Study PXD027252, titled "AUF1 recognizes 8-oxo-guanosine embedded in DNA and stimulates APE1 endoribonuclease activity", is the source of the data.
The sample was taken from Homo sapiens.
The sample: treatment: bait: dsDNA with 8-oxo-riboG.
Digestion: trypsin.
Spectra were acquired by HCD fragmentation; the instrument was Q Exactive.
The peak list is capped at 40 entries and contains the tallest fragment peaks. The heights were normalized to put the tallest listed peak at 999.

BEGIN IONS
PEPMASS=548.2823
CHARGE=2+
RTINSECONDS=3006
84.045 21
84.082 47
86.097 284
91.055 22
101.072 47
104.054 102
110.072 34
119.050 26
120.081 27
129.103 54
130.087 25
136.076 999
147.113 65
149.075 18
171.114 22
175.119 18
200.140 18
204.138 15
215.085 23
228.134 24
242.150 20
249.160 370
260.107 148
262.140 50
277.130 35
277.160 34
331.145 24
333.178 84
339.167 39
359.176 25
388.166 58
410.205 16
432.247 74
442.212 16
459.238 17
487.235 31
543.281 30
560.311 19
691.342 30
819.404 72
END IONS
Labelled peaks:
m/z 147.113: y_1
m/z 262.140: y_2
m/z 333.178: y_3
m/z 432.247: y_4
m/z 691.342: y_6
m/z 819.404: y_8
m/z 410.205: y_8 2+
m/z 129.103: y_1-H2O
m/z 130.087: y_1-NH3
m/z 543.281: y_5-NH3
m/z 249.160: a_2
m/z 171.114: internal LG
m/z 200.140: internal QV-CO
m/z 228.134: internal QV
m/z 242.150: internal LGA
m/z 260.107: internal MQ
m/z 331.145: internal AMQ
m/z 359.176: internal MQV
m/z 388.166: internal GAMQ
m/z 84.045: immonium Q-NH3
m/z 84.082: immonium K-NH3
m/z 86.097: immonium L/I
m/z 101.072: immonium Q
m/z 104.054: immonium M
m/z 136.076: immonium Y
Likeliest peptide: YLGAMQVADK (99%)
Calculated mass: 1094.5430 Da; Precursor mass error: +6.4 ppm; Intensity explained: 88%; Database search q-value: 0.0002; From protein: Beta-catenin-like protein 1 (CTNNBL1, Q8WYA6); Position in protein: 448-457; Residues whose order the peaks leave open: Y1-L2, G3-A4, M5-Q6